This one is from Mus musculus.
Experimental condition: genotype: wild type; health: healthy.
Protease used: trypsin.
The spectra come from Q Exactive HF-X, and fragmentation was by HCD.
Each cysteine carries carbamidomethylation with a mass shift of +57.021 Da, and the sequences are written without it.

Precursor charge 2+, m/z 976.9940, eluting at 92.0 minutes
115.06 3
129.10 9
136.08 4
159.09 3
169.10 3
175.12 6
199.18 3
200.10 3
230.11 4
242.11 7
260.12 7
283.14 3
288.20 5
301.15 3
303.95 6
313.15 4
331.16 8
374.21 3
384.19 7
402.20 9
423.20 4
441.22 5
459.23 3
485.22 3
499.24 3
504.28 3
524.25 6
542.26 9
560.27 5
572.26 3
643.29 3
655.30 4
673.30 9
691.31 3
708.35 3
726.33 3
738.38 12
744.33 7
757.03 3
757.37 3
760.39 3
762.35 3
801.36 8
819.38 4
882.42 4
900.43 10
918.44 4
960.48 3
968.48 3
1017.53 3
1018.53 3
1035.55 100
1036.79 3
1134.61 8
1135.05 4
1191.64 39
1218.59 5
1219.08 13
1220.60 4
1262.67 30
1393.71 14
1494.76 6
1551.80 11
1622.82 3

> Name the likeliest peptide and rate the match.
TSAAAGTMAGVPTVSFSELR (confidence 99%)

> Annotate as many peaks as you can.
| m/z | ion |
|---|---|
| 175.12 | y1 |
| 288.20 | y2 |
| 504.28 | y4 |
| 738.38 | y6 |
| 1035.55 | y9 |
| 1134.61 | y10 |
| 1191.64 | y11 |
| 1262.67 | y12 |
| 1393.71 | y13 |
| 1494.76 | y14 |
| 1551.80 | y15 |
| 1622.82 | y16 |
| 260.12 | b3 |
| 331.16 | b4 |
| 402.20 | b5 |
| 459.23 | b6 |
| 560.27 | b7 |
| 691.31 | b8 |
| 762.35 | b9 |
| 819.38 | b10 |
| 918.44 | b11 |
| 1017.53 | y9-H2O |
| 1018.53 | y9-NH3 |
| 242.11 | b3-H2O |
| 313.15 | b4-H2O |
| 384.19 | b5-H2O |
| 441.22 | b6-H2O |
| 542.26 | b7-H2O |
| 673.30 | b8-H2O |
| 744.33 | b9-H2O |
| 801.36 | b10-H2O |
| 900.43 | b11-H2O |
| 374.21 | a5 |
| 968.48 | p-NH3^2+ |
| 200.10 | internal AAG |
| 230.11 | internal SAA |
| 301.15 | internal SAAA |

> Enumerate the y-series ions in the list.
y1, y2, y4, y6, y9, y10, y11, y12, y13, y14, y15 and y16.